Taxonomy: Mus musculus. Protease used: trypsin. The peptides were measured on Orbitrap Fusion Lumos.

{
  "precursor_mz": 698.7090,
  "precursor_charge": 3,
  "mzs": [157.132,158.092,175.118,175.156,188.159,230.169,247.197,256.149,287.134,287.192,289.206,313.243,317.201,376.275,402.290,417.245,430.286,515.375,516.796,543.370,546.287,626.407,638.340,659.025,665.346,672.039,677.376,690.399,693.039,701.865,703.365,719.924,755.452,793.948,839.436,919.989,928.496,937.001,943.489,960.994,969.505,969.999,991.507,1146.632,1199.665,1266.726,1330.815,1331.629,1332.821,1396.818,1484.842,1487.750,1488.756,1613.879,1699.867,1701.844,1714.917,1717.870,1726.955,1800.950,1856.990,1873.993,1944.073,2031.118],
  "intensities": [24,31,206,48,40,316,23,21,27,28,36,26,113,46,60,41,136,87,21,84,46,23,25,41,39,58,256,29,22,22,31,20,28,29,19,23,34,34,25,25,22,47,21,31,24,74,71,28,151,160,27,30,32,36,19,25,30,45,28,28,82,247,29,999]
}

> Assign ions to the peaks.
y1 +R at 175.12, y3 +IE at 417.25, y4 +E at 546.29, y6^2 +K(tmt)E at 516.80, y7 +N at 1146.63, y8^2 +E at 638.34, b1 +(tmt)-S at 317.20, b2 +L at 430.29, b3 +I at 543.37, b4 +M(ox) at 690.40, b10^2 at 839.44, y1-NH3 at 158.09, y2-NH3 at 287.13, y10-CH4SO at 1487.75, b4-CH4SO at 626.41, b5-CH4SO at 755.45, b9-CH4SO at 1484.84, b10-CH4SO at 1613.88, b11-CH4SO at 1726.96, a1 at 289.21, a2 at 402.29, a3 at 515.38, prec-CH4SO^3 at 677.38, prec-NH3^3 at 693.04, intact tag at 230.17, y10-CH4SO iso1 at 1488.76

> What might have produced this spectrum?
(tmt)-SLIM(ox)EENK(tmt)EEIER (high, 99%)

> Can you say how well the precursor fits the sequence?
Error in ppm: -1.4 (calculated m/z 698.7099).

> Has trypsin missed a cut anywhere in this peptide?
1, located after K8.

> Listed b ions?
b1, b2, b3, b4 and b10.